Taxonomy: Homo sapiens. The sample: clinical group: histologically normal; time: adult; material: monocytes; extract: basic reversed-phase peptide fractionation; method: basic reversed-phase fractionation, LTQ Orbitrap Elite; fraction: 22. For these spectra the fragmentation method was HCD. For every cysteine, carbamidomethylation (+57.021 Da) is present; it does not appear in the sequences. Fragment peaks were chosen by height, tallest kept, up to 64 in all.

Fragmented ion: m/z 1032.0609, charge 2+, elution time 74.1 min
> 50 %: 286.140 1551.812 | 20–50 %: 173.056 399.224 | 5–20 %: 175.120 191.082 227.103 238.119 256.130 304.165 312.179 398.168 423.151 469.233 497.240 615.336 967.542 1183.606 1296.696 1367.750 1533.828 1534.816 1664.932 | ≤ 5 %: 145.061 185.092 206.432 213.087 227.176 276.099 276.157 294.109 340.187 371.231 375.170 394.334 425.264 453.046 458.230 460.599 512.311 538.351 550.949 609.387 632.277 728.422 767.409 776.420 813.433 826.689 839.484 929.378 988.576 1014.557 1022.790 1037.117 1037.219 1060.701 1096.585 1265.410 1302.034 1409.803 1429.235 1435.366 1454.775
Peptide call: [+43.0058]-ELLLPSALSEQTEALIHR
Reliability: near certain
PTMs: carbamylation on the N-terminus
Formula: C90H151N25O30
Bonds covered: 16 of 17
Protein: DNA mismatch repair protein Msh3 (MSH3, P20585)
Residues: 425-442
Protein's organism: Homo sapiens
Order not shown by the fragments: T12-E13
Labelled peaks: 145.06 a1; 173.06 b1; 175.12 y1; 185.09 int(PS); 227.18 int(LL); 238.12 int(PSA-18); 256.13 int(PSA); 286.14 b2; 312.18 y2; 371.23 a3; 399.22 b3; 425.26 y3; 512.31 b4; 538.35 y4; 609.39 y5; 767.41 y14-18^2; 776.42 y14^2; 839.48 y7; 967.54 b9; 1096.59 b10; 1183.61 y10; 1296.70 y11; 1367.75 y12; 1454.78 y13; 1533.83 y14-18; 1534.82 y14-17; 1551.81 y14